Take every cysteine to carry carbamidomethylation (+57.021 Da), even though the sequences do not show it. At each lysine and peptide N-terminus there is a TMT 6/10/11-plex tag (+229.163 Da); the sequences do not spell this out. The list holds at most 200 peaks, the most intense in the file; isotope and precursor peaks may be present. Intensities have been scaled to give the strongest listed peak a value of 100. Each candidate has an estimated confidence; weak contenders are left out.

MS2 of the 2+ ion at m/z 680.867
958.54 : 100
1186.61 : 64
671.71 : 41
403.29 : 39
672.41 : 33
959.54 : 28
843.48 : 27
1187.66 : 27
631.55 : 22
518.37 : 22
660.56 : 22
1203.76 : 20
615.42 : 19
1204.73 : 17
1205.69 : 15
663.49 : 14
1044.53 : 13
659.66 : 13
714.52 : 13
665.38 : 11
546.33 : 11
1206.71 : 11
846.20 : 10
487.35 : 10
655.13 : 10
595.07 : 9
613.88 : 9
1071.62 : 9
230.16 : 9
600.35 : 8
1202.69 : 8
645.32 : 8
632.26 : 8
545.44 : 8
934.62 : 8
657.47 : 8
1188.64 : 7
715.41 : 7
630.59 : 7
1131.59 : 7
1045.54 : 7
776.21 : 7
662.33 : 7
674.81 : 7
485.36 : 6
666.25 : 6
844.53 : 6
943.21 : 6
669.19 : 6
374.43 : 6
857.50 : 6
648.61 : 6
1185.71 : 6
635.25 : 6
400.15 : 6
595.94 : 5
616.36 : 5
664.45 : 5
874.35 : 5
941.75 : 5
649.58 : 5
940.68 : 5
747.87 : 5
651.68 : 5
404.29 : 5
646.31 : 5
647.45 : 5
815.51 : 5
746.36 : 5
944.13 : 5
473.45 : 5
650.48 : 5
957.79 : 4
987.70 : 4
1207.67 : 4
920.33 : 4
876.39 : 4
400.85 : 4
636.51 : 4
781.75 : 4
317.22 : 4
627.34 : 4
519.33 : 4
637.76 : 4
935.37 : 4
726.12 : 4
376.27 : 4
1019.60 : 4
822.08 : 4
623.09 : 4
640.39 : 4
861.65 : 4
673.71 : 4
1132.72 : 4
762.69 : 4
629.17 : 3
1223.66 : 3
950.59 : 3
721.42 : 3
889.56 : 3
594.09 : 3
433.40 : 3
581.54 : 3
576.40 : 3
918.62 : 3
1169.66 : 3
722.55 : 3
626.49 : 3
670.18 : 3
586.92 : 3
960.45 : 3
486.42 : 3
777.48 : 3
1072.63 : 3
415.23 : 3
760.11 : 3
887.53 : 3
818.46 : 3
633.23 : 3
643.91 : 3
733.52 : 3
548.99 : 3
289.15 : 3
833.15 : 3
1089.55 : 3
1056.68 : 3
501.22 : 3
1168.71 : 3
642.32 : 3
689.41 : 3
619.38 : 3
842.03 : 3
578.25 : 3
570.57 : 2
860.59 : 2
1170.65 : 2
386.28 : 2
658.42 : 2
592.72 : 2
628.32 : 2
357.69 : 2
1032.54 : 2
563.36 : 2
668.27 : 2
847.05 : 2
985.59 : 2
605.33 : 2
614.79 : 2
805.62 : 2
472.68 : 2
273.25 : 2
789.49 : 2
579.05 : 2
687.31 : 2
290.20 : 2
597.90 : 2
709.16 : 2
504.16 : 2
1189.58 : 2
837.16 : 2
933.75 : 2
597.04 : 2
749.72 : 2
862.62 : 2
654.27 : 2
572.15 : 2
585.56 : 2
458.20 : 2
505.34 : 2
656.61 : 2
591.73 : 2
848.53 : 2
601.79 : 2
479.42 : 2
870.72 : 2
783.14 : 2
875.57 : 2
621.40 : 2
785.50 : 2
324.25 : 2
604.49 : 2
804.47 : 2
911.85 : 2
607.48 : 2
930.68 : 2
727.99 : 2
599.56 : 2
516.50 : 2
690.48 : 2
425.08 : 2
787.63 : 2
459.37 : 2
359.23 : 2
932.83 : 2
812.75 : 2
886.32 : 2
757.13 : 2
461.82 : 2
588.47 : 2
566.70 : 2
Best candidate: SGLQVEDLDR (prob. 0.99)
Mods: only the fixed ones
Molecular formula: C54[13C]4H98N15[15N]O21
Intensity explained: 37%
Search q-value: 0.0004
Protein: Folylpolyglutamate synthase, mitochondrial (FPGS, Q05932)
Organism: Homo sapiens
Measured neutral mass: 1359.719 Da
Order taken from the database: G2-L3
Labelled peaks: b_1 (317.22), y_3 (403.29), y_3 M+1 (404.29), b_3 (487.35), y_4 (518.37), y_4 M+1 (519.33), b_4 (615.42), b_4 M+1 (616.36), precursor-H2O++ (671.71), b_5 (714.52), b_5 M+1 (715.41), y_6 (746.36), b_6 (843.48), b_6 M+1 (844.53), b_7 (958.54), b_7 M+1 (959.54), y_9 (1044.53), y_9 M+1 (1045.54), b_8 (1071.62), b_8 M+1 (1072.63), b_9-NH3 (1169.66), b_9-NH3 M+1 (1170.65), b_9 (1186.61), b_9 M+1 (1187.66)

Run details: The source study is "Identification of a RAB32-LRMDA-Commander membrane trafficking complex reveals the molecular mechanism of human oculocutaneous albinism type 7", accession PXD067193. Derived from Homo sapiens. Experimental condition: material: GFP-trap pulldown from cultured cells; treatment: GFP-trap pull-down; method: TMT 10plex, high-pH fractionated, SPS-MS3, Proteome Discoverer result file. Digest: trypsin. The technique used to fragment the peptides was CID. Fragment tolerance: 0.5 m/z.